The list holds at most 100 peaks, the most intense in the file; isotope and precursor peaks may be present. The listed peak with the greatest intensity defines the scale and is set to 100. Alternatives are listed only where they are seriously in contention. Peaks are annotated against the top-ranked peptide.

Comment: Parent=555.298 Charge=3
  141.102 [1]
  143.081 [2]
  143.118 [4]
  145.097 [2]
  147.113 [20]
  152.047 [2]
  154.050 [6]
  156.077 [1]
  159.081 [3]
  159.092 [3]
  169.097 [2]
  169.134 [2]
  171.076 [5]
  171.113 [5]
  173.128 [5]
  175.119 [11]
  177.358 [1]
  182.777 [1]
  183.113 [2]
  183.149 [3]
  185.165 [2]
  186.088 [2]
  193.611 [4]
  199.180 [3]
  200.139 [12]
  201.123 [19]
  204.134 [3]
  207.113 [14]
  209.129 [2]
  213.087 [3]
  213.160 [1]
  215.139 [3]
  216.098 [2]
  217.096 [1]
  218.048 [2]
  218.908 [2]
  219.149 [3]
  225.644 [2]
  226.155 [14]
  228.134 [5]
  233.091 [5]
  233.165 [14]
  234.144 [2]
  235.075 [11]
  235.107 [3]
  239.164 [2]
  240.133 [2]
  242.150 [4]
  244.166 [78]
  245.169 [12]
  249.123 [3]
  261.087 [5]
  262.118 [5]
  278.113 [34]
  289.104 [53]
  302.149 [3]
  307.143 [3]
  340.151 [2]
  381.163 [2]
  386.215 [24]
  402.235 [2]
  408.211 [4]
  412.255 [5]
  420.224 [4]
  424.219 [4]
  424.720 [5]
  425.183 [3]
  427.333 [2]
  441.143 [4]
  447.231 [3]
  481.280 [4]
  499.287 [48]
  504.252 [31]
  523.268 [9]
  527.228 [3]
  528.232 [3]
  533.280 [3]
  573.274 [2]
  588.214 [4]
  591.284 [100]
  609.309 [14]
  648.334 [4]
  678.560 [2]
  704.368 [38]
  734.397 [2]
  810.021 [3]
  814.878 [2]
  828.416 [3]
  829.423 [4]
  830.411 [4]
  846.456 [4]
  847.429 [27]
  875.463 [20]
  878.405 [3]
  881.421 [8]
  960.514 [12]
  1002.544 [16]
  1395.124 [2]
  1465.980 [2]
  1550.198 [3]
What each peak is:
175.119  y1
447.231  y4
504.252  y5
591.284  y6
704.368  y7
171.113  b2
412.255  b4
847.429  b8
960.514  b9
573.274  y6-18
829.423  b8-18
830.411  b8-17
143.118  a2
Possible sequences: {"LGLQYSQGLISGSNAR": "confident, 98%"}
PTMs: none
Chemical formula: C71H118N22O24
Theoretical neutral mass: 1662.8689 Da
Explained intensity: 29%
Bonds covered: 8 of 15
Source protein: Translation initiation factor eIF2B subunit delta (Eif2b4, Q61749)
Location: 211-226
Protein's organism: Mus musculus
Neutral mass: 1662.872 Da
Order not shown by the fragments: L1-G2, L3-Q4, Y5-G8, S13-A15

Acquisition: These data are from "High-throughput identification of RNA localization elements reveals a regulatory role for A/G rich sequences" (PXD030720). Material from Mus musculus was analysed. Sample details: material: RNA pull-down eluate from differentiated neuronal cell lysate; extract: desthiobiotinylated RNA affinity purification. Cleaved with trypsin. The data come from Q Exactive HF. Fragment m/z values are singly charged equivalents where a charge could be assigned, and as recorded otherwise.